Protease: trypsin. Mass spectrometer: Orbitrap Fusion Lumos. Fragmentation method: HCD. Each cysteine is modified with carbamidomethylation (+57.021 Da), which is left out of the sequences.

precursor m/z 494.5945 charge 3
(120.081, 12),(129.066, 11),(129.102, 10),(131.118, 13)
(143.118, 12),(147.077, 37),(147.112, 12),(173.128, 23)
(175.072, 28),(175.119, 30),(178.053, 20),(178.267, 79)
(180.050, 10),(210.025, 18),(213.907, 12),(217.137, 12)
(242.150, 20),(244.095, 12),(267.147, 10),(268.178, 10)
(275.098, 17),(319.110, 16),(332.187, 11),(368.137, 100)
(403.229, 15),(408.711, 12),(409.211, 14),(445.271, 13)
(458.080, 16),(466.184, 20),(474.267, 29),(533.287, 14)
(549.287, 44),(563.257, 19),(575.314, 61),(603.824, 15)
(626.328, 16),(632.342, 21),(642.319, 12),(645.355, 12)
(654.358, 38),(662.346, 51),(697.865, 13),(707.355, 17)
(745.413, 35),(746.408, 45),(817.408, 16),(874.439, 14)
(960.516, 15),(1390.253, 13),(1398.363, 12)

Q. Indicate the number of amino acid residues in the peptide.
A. Residues: 14.

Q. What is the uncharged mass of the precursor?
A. 1480.762 Da; that is (m/z − 1.00728) times 3.

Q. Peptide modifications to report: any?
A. No, there is none to report.

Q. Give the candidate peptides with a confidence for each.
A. SSPLHANISTALDR, 0.99

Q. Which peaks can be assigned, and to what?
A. 147.077 a2, 175.072 b2, 175.119 y1, 403.229 y3, 474.267 y4, 533.287 int. PLHAN, 549.287 y10(2+), 575.314 y5, 645.355 y12-H2O(2+), 654.358 y12(2+), 662.346 y6, 697.865 y13(2+), 707.355 b7, 960.516 y9

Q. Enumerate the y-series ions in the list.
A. y1, y3, y4, y5, y6, y9, y10, y12 and y13.

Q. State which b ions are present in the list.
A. b2 and b7.

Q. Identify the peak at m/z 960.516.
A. m/z 960.516: y9, the last 9 residues (ANISTALDR), charge 1+.

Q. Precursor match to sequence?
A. The expected m/z is 494.5951, making the error -1.2 ppm.